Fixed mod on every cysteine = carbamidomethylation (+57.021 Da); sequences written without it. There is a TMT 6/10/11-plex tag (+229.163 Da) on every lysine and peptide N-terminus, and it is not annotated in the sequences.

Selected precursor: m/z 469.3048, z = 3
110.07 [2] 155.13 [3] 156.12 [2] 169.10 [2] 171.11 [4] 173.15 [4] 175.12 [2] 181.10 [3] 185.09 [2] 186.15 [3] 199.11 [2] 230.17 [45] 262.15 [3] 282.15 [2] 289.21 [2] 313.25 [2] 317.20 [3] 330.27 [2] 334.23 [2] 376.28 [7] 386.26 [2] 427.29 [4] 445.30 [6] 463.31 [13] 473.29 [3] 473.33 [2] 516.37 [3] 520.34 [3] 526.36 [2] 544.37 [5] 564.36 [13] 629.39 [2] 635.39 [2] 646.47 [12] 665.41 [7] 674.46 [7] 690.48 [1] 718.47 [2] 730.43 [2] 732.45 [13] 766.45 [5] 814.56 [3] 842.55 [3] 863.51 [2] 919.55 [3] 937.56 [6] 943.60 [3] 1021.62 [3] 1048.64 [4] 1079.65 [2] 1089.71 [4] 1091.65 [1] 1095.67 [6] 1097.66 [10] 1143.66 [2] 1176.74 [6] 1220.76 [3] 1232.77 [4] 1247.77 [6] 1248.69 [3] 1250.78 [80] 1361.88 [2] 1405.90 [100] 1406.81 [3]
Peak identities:
* 376.28 = y1
* 463.31 = y2
* 564.36 = y3
* 635.39 = y4
* 732.45 = y5
* 1089.71 = y6
* 317.20 = b1
* 674.46 = b2
* 386.26 = b3++
* 842.55 = b4
* 943.60 = b5
* 445.30 = y2-H2O
* 289.21 = a1
* 646.47 = a2
* 814.56 = a4
* 1405.90 = precursor
* 230.17 = cleaved tag
Call: SKPATSK
Confidence in the match: 99%
PTMs: only the fixed ones
Calculated mass: 1404.8909 Da
Precursor mass error: +1.2 ppm
Explained intensity: 51%
Cleavages seen: 6 of 6
From protein: Large ribosomal subunit protein uL1 (rplA, Q0K603)
Position in protein: 199-205
Taxon: Cupriavidus necator
Neutral mass: 1404.893 Da
Order not shown by the fragments: none

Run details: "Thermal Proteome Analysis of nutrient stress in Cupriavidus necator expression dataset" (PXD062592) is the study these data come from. Derived from Cupriavidus necator H16. Experimental condition: strain: H16; material: cells. Digestion: trypsin. The instrument in this experiment was Q Exactive. Multiply charged fragments may be listed at their singly charged m/z, since the data were charge-deconvoluted.